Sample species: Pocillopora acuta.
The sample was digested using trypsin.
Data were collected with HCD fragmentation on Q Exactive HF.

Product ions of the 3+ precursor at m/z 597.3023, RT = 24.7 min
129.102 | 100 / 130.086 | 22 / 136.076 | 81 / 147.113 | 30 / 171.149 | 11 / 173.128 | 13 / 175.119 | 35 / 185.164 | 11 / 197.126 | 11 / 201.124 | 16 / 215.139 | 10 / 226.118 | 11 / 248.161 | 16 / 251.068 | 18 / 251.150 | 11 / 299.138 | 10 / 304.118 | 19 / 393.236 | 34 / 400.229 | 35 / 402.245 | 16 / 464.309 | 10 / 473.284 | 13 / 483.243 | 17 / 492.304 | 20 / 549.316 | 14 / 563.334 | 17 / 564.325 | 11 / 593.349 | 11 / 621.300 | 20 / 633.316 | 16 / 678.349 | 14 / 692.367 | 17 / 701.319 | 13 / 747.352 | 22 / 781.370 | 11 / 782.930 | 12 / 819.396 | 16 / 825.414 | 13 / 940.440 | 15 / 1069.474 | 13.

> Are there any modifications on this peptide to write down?
No, none.

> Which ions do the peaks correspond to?
147.113 y1, 248.161 y2, 549.316 y5, 678.349 y6, 825.414 y7, 940.440 y8, 1069.474 y9, 393.236 b3, 492.304 b4, 593.349 b5, 483.243 b8 2+, 621.300 b10 2+, 129.102 y1-H2O, 130.086 y1-NH3, 201.124 y4-NH3 2+, 464.309 a4

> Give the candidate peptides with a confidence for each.
RVHVTQEDFEMAVTK, probability 99%